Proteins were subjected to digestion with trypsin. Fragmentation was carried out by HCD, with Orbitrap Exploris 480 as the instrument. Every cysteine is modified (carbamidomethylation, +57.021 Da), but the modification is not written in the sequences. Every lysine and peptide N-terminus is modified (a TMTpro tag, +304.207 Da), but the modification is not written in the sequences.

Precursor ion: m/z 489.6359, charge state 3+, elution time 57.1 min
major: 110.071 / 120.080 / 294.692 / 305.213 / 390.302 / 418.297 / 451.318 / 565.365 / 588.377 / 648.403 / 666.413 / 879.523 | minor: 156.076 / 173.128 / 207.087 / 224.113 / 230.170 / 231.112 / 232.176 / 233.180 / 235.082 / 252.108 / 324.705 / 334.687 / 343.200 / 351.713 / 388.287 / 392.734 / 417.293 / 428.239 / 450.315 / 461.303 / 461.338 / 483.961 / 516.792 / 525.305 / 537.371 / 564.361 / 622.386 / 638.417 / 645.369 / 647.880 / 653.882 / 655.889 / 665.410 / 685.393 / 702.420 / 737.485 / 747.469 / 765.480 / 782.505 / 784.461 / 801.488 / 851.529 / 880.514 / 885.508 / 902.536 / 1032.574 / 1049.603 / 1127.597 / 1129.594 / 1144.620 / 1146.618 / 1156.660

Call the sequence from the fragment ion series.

The precursor, m/z 489.6359 with charge state 3+, has neutral mass 1465.886 Da.

y series, C-terminal residue first, counted from water plus a proton (19.018):
y1 451.318: +432.300 = K(+304.21)
y2 588.377: +137.059 = H
y3 702.420: +114.043 = N
y4 801.488: +99.068 = V
y5 902.536: +101.048 = T
y6 1049.603: +147.067 = F
From the end of the y ladder to the whole peptide (MH+): 417.29 = L/I with the terminal +304.21

b ions in order from the N-terminus, measured from a proton (1.007):
b1 418.297: +417.290 = L/I with the terminal +304.21
b2 565.365: +147.068 = F
b3 666.413: +101.048 = T
b4 765.480: +99.067 = V
b5 879.523: +114.043 = N
From: last b ion; to: whole peptide (MH+ - H2O); difference: 569.36 = a gap that may be H + K(+304.21) (this step gives no order)

The peptide in the match is IFTVNHK, at 1465.890 Da by calculation. Caveat: nothing in these steps tells L from I.

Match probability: 0.99
Annotated peaks: 451.318 y1 | 588.377 y2 | 294.692 y2++ | 702.420 y3 | 351.713 y3++ | 801.488 y4 | 902.536 y5 | 1049.603 y6 | 525.305 y6++ | 418.297 b1 | 565.365 b2 | 666.413 b3 | 765.480 b4 | 879.523 b5 | 685.393 y3-NH3 | 343.200 y3-NH3++ | 784.461 y4-NH3 | 392.734 y4-NH3++ | 885.508 y5-NH3 | 1032.574 y6-NH3 | 516.792 y6-NH3++ | 648.403 b3-H2O | 747.469 b4-H2O | 390.302 a1 | 537.371 a2 | 638.417 a3 | 737.485 a4 | 851.529 a5 | 483.961 prec-NH3+++ | 224.113 NH-CO internal | 252.108 NH internal | 110.071 imm. H | 120.080 imm. F | 305.213 whole tag